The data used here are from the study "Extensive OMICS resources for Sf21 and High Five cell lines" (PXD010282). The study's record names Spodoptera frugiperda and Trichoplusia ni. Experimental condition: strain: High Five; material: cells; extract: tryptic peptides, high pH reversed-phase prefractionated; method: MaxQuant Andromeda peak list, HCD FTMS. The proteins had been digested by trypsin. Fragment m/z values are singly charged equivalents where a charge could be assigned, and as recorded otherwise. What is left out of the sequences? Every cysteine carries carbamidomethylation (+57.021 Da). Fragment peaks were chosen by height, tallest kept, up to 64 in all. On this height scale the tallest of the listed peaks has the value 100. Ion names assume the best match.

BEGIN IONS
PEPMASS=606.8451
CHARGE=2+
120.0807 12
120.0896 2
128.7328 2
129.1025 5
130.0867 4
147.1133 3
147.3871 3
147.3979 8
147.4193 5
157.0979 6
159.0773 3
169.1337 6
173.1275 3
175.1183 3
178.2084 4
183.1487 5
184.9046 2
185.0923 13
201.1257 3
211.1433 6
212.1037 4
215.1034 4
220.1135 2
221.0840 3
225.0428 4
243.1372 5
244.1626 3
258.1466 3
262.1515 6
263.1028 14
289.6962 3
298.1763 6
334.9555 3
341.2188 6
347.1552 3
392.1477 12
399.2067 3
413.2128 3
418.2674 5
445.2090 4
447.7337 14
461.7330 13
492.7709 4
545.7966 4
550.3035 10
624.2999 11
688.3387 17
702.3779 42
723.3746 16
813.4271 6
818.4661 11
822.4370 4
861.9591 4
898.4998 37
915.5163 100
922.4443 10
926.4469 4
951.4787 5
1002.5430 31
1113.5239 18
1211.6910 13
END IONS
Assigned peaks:
ion	m/z
y9	915.5163
y9-NH3	898.4998
y10	1002.5430
y8	818.4661
y11++	550.3035
b3	298.1763
b2	211.1433
a2	183.1487
y1-H2O	129.1025
y4	418.2674
y1-NH3	130.0867
y10-H2O++	492.7709
y1	147.1133
Best candidate: LPSPGETLIGTK, confident, 99%
PTMs: none; Molecular formula: C54H93N13O18; Calculated monoisotopic mass: 1211.6762 Da; Backbone bonds with an ion: 6 of 11; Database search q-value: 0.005; Protein match: Ribokinase (LOC113495685, A0A7E5VQB0); Species: Trichoplusia ni